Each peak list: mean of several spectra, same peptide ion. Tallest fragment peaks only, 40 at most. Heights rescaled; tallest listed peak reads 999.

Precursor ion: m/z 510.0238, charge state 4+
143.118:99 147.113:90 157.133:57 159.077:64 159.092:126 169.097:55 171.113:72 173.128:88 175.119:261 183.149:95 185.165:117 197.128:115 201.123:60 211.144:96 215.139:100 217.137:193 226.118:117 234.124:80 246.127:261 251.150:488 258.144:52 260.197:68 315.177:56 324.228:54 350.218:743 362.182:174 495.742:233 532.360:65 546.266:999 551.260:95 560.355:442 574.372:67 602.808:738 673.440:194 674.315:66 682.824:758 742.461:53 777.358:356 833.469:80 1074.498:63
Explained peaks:
  175.119 y1
  551.260 y5
  777.358 y7
  495.742 y9 2+
  546.266 y10 2+
  602.808 y11 2+
  682.824 y12 2+
  251.150 b2
  350.218 b3
  560.355 b5
  673.440 b6
  833.469 b7
  1074.498 y10-NH3
  674.315 y12-NH3 2+
  532.360 a5
  159.077 int. TG
  183.149 int. PL-CO
  197.128 int. VP
  211.144 int. PL
  215.139 int. IT
  315.177 int. TGR
  324.228 int. PLI
Candidate sequences: {"LHVPLIC[+57.0215]ITGRPESSMAR": "near certain, 99%"}
Molecular formula: C87H149N27O25S2; Matched intensity: 77%; Protein: Arabinose 5-phosphate isomerase KdsD (kdsD, P45395); Protein's organism: Escherichia coli; Residues whose order the peaks leave open: L1-H2, P4-L5, G10-R11, P12-E13, S14-A17

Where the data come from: Species sampled: Escherichia coli. These are HCD spectra.